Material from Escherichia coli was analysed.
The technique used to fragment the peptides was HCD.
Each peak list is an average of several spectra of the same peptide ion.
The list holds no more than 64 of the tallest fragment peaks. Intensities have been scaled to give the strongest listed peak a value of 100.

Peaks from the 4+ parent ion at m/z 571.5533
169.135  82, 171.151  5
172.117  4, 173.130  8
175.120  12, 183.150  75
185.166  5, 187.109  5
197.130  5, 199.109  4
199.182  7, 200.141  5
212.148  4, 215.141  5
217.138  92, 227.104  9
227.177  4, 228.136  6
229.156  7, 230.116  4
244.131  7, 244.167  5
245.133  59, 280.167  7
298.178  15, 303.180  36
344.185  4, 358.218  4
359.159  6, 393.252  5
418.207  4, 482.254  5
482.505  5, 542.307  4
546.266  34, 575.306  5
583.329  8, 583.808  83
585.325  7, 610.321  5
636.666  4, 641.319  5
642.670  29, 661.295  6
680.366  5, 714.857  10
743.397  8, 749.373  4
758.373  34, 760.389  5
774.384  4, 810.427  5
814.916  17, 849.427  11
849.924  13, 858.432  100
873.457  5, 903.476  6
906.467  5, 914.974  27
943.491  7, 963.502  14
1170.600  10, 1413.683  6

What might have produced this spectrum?
LMLPISLSFDHRVIDGADGAR
Certainty: 99%

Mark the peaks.
y_1 at 175.12, a_2 at 217.14, b_2 at 245.13, internal PIS-18 at 280.17, internal PIS at 298.18, y_3 at 303.18, b_3 at 358.22, y_4 at 418.21, y_18^4 at 482.25, y_18^4+i at 482.51, y_6 at 546.27, y_11^2 at 583.81, y_17^3 at 610.32, y_12^2 at 641.32, y_18^3 at 642.67, y_7 at 661.30, y_19^3 at 680.37, y_13^2 at 714.86, y_14-18^2 at 749.37, y_14^2 at 758.37, y_8 at 774.38, y_15^2 at 814.92, y_16-18^2 at 849.43, y_16-17^2 at 849.92, y_16^2 at 858.43, y_17-17^2 at 906.47, y_17^2 at 914.97, y_18^2 at 963.50